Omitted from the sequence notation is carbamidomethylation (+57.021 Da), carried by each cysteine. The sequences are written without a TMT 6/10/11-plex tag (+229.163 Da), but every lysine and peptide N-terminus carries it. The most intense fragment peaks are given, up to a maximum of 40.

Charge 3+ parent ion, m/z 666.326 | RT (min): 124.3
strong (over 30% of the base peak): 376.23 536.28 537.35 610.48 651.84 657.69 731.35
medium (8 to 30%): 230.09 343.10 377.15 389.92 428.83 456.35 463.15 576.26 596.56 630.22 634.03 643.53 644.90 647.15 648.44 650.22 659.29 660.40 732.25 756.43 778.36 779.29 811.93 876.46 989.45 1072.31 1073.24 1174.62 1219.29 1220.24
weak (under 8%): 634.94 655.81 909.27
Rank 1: LGSDCM(+15.99)YFLECK
Estimated confidence: 0.99
Explained intensity: 49% | Backbone bonds with an ion: 6 of 11 | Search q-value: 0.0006 | Taxon: Mus musculus | Observed mass: 1995.956 Da
Fragment assignments: b1 = 343.10, y1 = 376.23, y1 iso1 = 377.15, y4²⁺ = 389.92, y5²⁺ = 463.15, y2 = 536.28, b8²⁺ = 610.48, b9-H2O²⁺ = 657.69, prec-H2O³⁺ = 660.40, b10²⁺ = 731.35, y4 = 778.36, y4 iso1 = 779.29, b6 = 909.27, b7 = 1072.31

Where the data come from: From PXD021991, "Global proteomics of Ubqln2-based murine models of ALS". Species listed for the study: Homo sapiens and Mus musculus. Cleavage enzyme: trypsin. Precursors were fragmented using CID. Expect fragment mass errors of up to 0.5 m/z.